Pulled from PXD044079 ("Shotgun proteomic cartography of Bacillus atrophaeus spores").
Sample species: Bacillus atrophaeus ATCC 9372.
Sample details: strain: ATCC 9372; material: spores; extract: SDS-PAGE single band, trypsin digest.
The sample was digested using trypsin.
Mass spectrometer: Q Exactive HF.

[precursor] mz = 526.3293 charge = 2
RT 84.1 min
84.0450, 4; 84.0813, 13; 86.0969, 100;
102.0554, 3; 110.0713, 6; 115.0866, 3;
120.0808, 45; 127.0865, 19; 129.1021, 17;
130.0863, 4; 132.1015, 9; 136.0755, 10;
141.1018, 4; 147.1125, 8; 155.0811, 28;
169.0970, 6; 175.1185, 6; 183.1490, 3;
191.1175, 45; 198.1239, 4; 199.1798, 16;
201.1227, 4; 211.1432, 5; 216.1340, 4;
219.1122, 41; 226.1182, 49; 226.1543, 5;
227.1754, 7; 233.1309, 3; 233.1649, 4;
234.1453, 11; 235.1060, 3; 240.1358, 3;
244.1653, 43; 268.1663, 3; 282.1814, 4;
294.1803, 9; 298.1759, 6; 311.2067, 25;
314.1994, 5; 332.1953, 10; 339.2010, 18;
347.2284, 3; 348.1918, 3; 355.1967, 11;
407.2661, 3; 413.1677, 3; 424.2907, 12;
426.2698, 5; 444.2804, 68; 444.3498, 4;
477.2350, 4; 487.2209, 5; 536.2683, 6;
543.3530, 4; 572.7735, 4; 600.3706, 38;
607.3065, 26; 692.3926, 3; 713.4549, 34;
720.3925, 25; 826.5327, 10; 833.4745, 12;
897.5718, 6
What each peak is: 147.1125 [y1], 234.1453 [y2], 347.2284 [y3], 444.2804 [y4], 543.3530 [y5], 600.3706 [y6], 713.4549 [y7], 826.5327 [y8], 897.5718 [y9], 155.0811 [b2], 226.1182 [b3], 339.2010 [b4], 129.1021 [y1-H2O], 130.0863 [y1-NH3], 216.1340 [y2-H2O], 426.2698 [y4-H2O], 127.0865 [a2], 198.1239 [a3], 311.2067 [a4], 141.1018 [int. PA-CO], 169.0970 [int. PA], 183.1490 [int. PL-CO], 199.1798 [int. LI-CO], 201.1227 [int. LS], 211.1432 [int. PL], 227.1754 [int. LI], 282.1814 [int. PAL], 298.1759 [int. PLS], 84.0813 [immonium K-NH3], 86.0969 [immonium L/I]
Leading candidate: GPALIGVPLSK
Certainty: near certain, 99%
Lower-ranked matches: none found
Mods: none
Formula: C49H86N12O13
Mass error: +0.3 ppm
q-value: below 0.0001
Order taken from the database: G1-P2